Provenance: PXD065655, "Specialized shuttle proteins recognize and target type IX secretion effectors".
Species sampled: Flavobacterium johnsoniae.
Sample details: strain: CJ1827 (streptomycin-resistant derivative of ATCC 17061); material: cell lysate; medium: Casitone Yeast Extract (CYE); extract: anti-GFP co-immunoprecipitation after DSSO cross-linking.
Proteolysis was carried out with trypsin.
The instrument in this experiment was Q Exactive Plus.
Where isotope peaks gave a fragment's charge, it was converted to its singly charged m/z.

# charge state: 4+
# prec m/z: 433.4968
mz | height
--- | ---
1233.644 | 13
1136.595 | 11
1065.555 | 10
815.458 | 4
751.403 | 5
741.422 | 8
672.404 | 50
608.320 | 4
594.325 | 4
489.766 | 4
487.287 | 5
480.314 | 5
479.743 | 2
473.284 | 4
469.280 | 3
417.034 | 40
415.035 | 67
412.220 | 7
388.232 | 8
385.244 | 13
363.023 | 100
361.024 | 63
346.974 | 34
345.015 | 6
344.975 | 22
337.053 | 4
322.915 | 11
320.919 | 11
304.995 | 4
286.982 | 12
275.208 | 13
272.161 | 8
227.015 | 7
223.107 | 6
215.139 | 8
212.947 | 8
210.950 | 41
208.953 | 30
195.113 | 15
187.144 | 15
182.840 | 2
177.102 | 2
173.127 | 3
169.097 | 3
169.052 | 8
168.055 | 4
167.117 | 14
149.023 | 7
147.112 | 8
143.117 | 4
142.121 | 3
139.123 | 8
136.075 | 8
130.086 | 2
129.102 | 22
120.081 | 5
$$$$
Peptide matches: {"ITIGLPASYEAKPDKK": "high, 99%"}
Modified residues: none; Theoretical neutral mass: 1729.9614 Da; Intensity explained: 19%; Bond coverage: 10 of 15; Taxon: Flavobacterium johnsoniae; Precursor neutral mass: 1729.958 Da
Annotated peaks:
mz,ion
129.102,y1-H2O
130.086,y1-NH3
136.075,imm(Y)
147.112,y1
187.144,a2
215.139,b2
275.208,y2
385.244,b4
469.280,y4-H2O
480.314,b5-H2O
487.287,y4
489.766,y8^2
608.320,y11-H2O^2
815.458,y7
1065.555,y9
1136.595,y10
1233.644,y11